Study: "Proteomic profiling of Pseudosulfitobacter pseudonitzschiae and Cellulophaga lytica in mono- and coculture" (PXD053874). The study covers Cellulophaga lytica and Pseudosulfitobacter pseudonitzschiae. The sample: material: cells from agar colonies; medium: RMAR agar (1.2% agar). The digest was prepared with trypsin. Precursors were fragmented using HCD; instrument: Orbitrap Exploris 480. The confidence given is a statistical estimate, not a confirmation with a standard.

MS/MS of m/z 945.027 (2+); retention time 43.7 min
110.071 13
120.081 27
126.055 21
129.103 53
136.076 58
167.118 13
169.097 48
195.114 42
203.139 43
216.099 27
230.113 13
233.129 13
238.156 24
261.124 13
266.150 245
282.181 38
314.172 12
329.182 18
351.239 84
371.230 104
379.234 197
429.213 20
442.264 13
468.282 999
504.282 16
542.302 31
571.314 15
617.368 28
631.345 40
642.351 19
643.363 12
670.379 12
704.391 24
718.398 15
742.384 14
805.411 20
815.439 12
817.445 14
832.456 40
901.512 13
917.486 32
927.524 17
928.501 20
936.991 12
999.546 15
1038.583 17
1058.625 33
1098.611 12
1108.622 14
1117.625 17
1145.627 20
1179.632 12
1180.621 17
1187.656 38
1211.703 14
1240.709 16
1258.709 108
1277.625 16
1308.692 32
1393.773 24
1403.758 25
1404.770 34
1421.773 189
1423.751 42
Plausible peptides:
1) IKEFVSQILEAYPPAIA (99%)
Mods: none
Calculated mass: 1888.0346 Da
Intensity explained: 77%
Bond coverage: 8 of 16
Neutral mass: 1888.039 Da
Termini: one end was not made by the enzyme
Assignments: y(5) = 468.28 | internal PPA = 266.15 | internal PPAI = 379.23 | b(12) = 1421.77 | b(11) = 1258.71 | b(3) = 371.23 | Imm-Y = 136.08 | internal PA = 169.10 | y(2) = 203.14 | internal PP = 195.11 | b(7) = 832.46 | y(6) = 631.35 | internal PAI = 282.18 | b(12)-H2O M+1 = 1404.77 | b(9) = 1058.63 | b(5) = 617.37 | Imm-F = 120.08 | internal SQ = 216.10 | b(12)-H2O = 1403.76 | a(12) = 1393.77 | b(6) = 704.39 | internal AYPP = 429.21 | internal SQI = 329.18 | b(8)-H2O = 927.52 | internal KEFV = 504.28 | internal YP = 261.12 | internal PP-CO = 167.12 | internal SQIL = 442.26 | internal YP-CO = 233.13 | internal LEA = 314.17